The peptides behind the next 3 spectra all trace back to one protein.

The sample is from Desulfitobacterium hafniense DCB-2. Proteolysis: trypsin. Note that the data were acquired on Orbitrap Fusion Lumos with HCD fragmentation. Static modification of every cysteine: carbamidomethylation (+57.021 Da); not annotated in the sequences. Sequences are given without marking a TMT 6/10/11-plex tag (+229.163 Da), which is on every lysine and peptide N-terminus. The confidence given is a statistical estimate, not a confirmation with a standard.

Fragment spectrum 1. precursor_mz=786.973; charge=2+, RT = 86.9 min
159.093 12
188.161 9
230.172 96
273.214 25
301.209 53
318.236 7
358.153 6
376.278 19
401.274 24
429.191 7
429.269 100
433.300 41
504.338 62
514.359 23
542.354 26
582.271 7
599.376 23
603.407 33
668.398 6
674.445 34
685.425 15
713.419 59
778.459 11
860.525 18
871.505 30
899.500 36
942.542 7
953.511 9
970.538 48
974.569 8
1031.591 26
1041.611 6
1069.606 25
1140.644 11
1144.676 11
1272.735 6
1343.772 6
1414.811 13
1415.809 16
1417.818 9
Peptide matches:
  AQIGNWAVAGK (confidence 99%)
Peak identities:
* 376.278 = y(1)
* 433.300 = y(2)
* 504.338 = y(3)
* 603.407 = y(4)
* 674.445 = y(5)
* 860.525 = y(6)
* 974.569 = y(7)
* 1031.591 = y(8)
* 1144.676 = y(9)
* 1272.735 = y(10)
* 301.209 = b(1)
* 429.269 = b(2)
* 542.354 = b(3)
* 599.376 = b(4)
* 713.419 = b(5)
* 899.500 = b(6)
* 970.538 = b(7)
* 1069.606 = b(8)
* 1140.644 = b(9)
* 953.511 = b(7)-NH3
* 273.214 = a(1)
* 401.274 = a(2)
* 514.359 = a(3)
* 685.425 = a(5)
* 871.505 = a(6)
* 942.542 = a(7)
* 1041.611 = a(8)
* 778.459 = prec-NH3²⁺
* 358.153 = internal GNW
* 429.191 = internal GNWA
* 159.093 = imm. W
* 230.172 = cleaved tag

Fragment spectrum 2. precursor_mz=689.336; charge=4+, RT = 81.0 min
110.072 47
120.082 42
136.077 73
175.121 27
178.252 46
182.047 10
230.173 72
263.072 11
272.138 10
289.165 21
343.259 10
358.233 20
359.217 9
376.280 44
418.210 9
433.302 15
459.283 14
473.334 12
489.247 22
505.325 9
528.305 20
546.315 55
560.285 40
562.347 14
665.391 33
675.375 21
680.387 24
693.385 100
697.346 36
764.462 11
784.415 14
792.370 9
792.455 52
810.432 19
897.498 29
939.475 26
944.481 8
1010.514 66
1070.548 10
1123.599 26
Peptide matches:
  QTSFVYDM(ox)DGNQIAELHAAENR (confidence 99%)
Peak identities:
* 175.121 = y(1)
* 289.165 = y(2)
* 418.210 = y(3)
* 489.247 = y(4)
* 560.285 = y(5)
* 697.346 = y(6)
* 810.432 = y(7)
* 939.475 = y(8)
* 1010.514 = y(9)
* 1123.599 = y(10)
* 358.233 = b(1)
* 459.283 = b(2)
* 546.315 = b(3)
* 693.385 = b(4)
* 792.455 = b(5)
* 1070.548 = b(7)
* 272.138 = y(2)-NH3
* 528.305 = b(3)-H2O
* 675.375 = b(4)-H2O
* 665.391 = a(4)
* 764.462 = a(5)
* 263.072 = internal DM(ox)
* 110.072 = imm. H
* 120.082 = imm. F
* 136.077 = imm. Y
* 230.173 = cleaved tag

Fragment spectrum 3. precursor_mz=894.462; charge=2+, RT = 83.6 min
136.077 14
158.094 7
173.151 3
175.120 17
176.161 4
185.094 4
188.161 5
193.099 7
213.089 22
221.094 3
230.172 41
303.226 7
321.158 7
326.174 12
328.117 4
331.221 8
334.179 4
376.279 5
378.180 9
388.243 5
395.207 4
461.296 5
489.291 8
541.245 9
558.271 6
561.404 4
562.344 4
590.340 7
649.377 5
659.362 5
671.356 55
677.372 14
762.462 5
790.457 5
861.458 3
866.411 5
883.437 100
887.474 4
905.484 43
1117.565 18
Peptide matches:
  TGTTSLDPDIYGYR (confidence 99%)
Peak identities:
* 175.120 = y(1)
* 395.207 = y(3)
* 558.271 = y(4)
* 671.356 = y(5)
* 883.437 = y(7)
* 331.221 = b(1)
* 388.243 = b(2)
* 489.291 = b(3)
* 590.340 = b(4)
* 677.372 = b(5)
* 790.457 = b(6)
* 905.484 = b(7)
* 1117.565 = b(9)
* 158.094 = y(1)-NH3
* 321.158 = y(2)-NH3
* 378.180 = y(3)-NH3
* 541.245 = y(4)-NH3
* 866.411 = y(7)-NH3
* 659.362 = b(5)-H2O
* 887.474 = b(7)-H2O
* 303.226 = a(1)
* 461.296 = a(3)
* 562.344 = a(4)
* 649.377 = a(5)
* 762.462 = a(6)
* 185.094 = internal DP-CO
* 193.099 = internal YG-CO
* 213.089 = internal DP
* 221.094 = internal YG
* 326.174 = internal LDP
* 328.117 = internal DPD
* 334.179 = internal IYG
* 136.077 = imm. Y
* 230.172 = cleaved tag

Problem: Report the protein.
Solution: Penicillin-binding protein 1A (Dhaf_0235, B8G0N4).

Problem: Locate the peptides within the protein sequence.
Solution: QTSFVYDMDGNQIAELHAAENR (64-85), AQIGNWAVAGK (573-583), TGTTSLDPDIYGYR (584-597).

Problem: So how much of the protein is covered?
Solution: They account for 47 of the protein's 880 residues (5%).